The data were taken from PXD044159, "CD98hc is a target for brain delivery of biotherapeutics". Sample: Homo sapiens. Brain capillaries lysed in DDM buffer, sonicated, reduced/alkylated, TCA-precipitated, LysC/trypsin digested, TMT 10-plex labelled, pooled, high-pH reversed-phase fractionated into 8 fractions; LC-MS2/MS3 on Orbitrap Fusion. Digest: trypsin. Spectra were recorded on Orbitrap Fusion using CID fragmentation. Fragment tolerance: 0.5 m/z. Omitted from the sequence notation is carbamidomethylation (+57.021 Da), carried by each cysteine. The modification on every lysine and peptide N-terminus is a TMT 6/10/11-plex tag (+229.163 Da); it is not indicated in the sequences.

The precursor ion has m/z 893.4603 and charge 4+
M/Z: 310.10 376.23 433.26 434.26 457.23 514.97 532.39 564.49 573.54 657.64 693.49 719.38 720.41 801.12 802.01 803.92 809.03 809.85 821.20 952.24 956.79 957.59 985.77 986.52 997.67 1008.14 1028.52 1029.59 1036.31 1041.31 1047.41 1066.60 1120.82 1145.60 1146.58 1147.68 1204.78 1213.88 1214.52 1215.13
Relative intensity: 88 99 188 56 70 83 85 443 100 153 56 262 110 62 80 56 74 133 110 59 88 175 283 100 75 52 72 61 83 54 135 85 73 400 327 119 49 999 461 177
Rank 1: VAGYVPETVPEETGPEAGSSAPGIGGAAEEVGK
Estimated confidence: fairly high, 90%
Molecular formula: C150[13C]8H250N36[15N]2O55 | Calculated mass: 3569.8143 Da | Share of listed intensity explained: 51% | Bond coverage: 9 of 32 | Protein match: FYVE, RhoGEF and PH domain-containing protein 5 (FGD5, Q6ZNL6) | Species: Homo sapiens
Matched peaks: 376.23 -> y1, 433.26 -> y2, 532.39 -> y3, 956.79 -> y19^2, 985.77 -> y20^2, 1036.31 -> y21^2, 1213.88 -> y24^2, 457.23 -> b3, 719.38 -> b5, 1145.60 -> b9, 573.54 -> b9^2, 1204.78 -> y24-18^2, 434.26 -> y2 isotope, 720.41 -> b5 isotope, 1146.58 -> b9 isotope